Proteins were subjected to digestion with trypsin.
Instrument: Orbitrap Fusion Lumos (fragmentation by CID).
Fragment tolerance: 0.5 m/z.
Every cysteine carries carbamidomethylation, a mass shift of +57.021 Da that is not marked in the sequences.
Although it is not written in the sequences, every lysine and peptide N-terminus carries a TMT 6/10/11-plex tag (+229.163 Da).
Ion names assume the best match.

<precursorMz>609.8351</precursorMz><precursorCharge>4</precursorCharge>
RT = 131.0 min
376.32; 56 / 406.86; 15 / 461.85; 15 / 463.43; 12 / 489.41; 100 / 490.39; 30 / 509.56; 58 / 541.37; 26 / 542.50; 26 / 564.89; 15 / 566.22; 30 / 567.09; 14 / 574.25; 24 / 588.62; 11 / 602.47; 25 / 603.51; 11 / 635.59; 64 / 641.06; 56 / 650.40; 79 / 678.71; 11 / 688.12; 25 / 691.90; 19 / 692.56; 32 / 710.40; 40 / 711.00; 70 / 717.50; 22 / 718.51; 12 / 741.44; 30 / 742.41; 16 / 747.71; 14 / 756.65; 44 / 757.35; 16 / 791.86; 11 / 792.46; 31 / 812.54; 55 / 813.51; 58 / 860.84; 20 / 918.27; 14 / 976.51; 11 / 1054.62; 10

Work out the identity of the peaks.
* 376.32 = y1
* 461.85 = y9³⁺
* 463.43 = b7²⁺
* 489.41 = y2
* 490.39 = y2 isotope
* 509.56 = y6²⁺
* 541.37 = b3
* 542.50 = y11³⁺
* 566.22 = y12³⁺
* 574.25 = b13³⁺
* 602.47 = y3
* 603.51 = y3 isotope
* 635.59 = y8²⁺
* 650.40 = b15³⁺
* 691.90 = y9²⁺
* 710.40 = b11²⁺
* 717.50 = y4
* 718.51 = y4 isotope
* 741.44 = b5
* 742.41 = b5 isotope
* 756.65 = y10²⁺
* 791.86 = b12²⁺
* 812.54 = b6
* 860.84 = b13²⁺
* 918.27 = b14²⁺
* 1054.62 = b8

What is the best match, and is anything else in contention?
PVDAEALELHDYHDIIK, 99%

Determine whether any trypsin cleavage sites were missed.
None were missed.

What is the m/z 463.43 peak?
Identity of m/z 463.43: b7²⁺ - the first 7 residues (PVDAEAL), charge 2+.

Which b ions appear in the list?
b3, b5, b6, b7, b8, b11, b12, b13, b14 and b15.

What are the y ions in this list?
y1, y2, y3, y4, y6, y8, y9, y10, y11 and y12.